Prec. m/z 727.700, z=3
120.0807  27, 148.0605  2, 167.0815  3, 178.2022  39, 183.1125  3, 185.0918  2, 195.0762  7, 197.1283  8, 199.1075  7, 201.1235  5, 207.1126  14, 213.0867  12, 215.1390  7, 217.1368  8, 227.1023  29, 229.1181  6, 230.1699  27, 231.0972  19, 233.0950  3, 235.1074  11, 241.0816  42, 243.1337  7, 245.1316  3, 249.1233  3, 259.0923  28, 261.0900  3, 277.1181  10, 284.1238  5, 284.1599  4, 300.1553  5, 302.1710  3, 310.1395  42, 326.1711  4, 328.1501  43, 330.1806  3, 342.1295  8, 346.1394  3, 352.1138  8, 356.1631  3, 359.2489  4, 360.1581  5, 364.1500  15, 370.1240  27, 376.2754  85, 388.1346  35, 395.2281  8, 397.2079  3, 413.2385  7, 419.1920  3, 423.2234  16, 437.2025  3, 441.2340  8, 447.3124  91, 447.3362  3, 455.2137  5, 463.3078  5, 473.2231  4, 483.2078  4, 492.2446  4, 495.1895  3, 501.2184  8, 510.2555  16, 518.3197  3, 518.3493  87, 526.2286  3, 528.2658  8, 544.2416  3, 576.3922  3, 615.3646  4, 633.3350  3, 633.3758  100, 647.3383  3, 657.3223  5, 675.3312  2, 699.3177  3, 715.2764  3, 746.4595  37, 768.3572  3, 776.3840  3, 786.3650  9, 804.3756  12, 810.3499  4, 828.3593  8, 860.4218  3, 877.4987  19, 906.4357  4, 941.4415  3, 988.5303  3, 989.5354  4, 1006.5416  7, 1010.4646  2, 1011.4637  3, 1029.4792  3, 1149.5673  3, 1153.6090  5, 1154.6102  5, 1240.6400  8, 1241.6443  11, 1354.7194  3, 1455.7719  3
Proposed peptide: EEEIPETISFEMLDAAK[TMT6plex]
Estimated probability: 0.99
Modified residues: a TMT 6/10/11-plex tag on K17
Explained intensity: 80%
Bond coverage: 13 of 16
Order taken from the database: P5-T7
Fragment annotation: y4 (633.38), y2 (447.31), y3 (518.35), y1 (376.28), int(PET) (328.15), int(PET-18) (310.14), b2-18 (241.08), y5 (746.46), b3 (388.13), int(PE) (227.10), b2 (259.09), F immonium (120.08), whole tag (230.17), b3-18 (370.12), a2 (231.10), y6 (877.50), int(SFE) (364.15), int(SF-28) (207.11), int(SF) (235.11), y9 isotope (1241.64), int(FE) (277.12), int(ML-28) (217.14), y9 (1240.64), int(IPET) (441.23), b7 (828.36), int(TI-18) (197.13), b4 (501.22), int(PETIS) (528.27), y7 (1006.54), int(PE-28) (199.11), int(EI) (243.13), int(TI) (215.14), int(LD) (229.12), int(IS) (201.12), int(LDA) (300.16), y8 isotope (1154.61), int(MLD) (360.16), y8 (1153.61), a4 (473.22), b7-18 (810.35), b4-18 (483.21), y4-18 (615.36), y1-17 (359.25), int(TIS-18) (284.16), int(EM-28) (233.10), int(ML) (245.13), int(SFE-18) (346.14), b9-18 isotope (1011.46), int(SFEM) (495.19), y7-18 (988.53), b8 (941.44), int(IS-18) (183.11), int(TIS) (302.17), int(FE-28) (249.12), int(EM) (261.09), int(PETISF) (675.33), b9-18 (1010.46)

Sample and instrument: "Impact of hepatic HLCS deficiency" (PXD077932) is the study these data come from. The specimen is from Mus musculus. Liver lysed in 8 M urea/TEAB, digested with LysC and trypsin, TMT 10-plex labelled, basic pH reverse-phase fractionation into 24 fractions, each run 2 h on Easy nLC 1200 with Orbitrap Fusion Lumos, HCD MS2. Experimental condition: run type: fraction series; material: liver; genotype: Hlcs floxed; time: 24 h fasted; tmt mix: eGFP-injected control and iCre-injected Hlcs liver knockout; fraction: 20. The digest was prepared with trypsin. The fragmentation method was HCD, and the measurements were made on Orbitrap Fusion Lumos.